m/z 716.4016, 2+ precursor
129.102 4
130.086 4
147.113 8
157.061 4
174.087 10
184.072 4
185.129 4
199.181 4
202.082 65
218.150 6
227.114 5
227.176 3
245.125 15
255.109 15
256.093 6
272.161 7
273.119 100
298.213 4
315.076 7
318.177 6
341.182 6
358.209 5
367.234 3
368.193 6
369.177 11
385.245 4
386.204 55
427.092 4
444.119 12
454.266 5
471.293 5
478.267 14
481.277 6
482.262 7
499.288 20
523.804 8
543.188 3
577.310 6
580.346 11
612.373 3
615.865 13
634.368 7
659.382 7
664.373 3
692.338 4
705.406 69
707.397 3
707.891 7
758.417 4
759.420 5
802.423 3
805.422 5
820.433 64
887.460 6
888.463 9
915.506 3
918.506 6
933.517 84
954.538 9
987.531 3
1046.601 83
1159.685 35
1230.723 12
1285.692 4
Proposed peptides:
#1 NSALLIDARPYAK (0.99)
Formula: C64H106N18O19
Intensity explained: 88%
Backbone bonds with an ion: 11 of 12
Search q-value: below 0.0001
Measured neutral mass: 1430.789 Da
Assigned peaks:
129.102 4 y1-18
130.086 4 y1-17
147.113 8 y1
157.061 4 ?
174.087 10 a2
184.072 4 b2-18
185.129 4 internal AL
199.181 4 internal LL-28
202.082 65 b2
218.150 6 y2
227.114 5 ?
227.176 3 internal LL
245.125 15 a3
255.109 15 b3-18
256.093 6 b3-17
272.161 7 internal SAL
273.119 100 b3
298.213 4 internal ALL
315.076 7 ?
318.177 6 ?
341.182 6 ?
358.209 5 a4
367.234 3 ?
368.193 6 b4-18
369.177 11 b4-17
385.245 4 internal SALL
386.204 55 b4
427.092 4 ?
444.119 12 ?
454.266 5 ?
471.293 5 a5
478.267 14 y4
481.277 6 b5-18
482.262 7 b5-17
499.288 20 b5
523.804 8 y9^2+
543.188 3 ?
577.310 6 ?
580.346 11 y10^2+
612.373 3 b6
615.865 13 y11^2+
634.368 7 y5
659.382 7 y12^2+
664.373 3 ?
692.338 4 ?
705.406 69 y6
707.397 3 parent-18^2+
707.891 7 parent-17^2+
758.417 4 ?
759.420 5 ?
802.423 3 y7-18
805.422 5 ?
820.433 64 y7
887.460 6 ?
888.463 9 ?
915.506 3 y8-18
918.506 6 ?
933.517 84 y8
954.538 9 b9
987.531 3 ?
1046.601 83 y9
1159.685 35 y10
1230.723 12 y11
1285.692 4 b12

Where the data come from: Species in the dataset: Sulfurospirillum multivorans and Sulfurospirillum cavolei NBRC 109482. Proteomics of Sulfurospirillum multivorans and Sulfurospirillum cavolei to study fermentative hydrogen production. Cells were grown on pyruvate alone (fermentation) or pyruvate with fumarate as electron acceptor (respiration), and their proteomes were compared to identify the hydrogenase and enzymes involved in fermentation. Experimental condition: material: cells; extract: crude extract, short SDS gel cleanup. Proteolysis was carried out with trypsin. MS instrument: Orbitrap Fusion | fragmentation: HCD.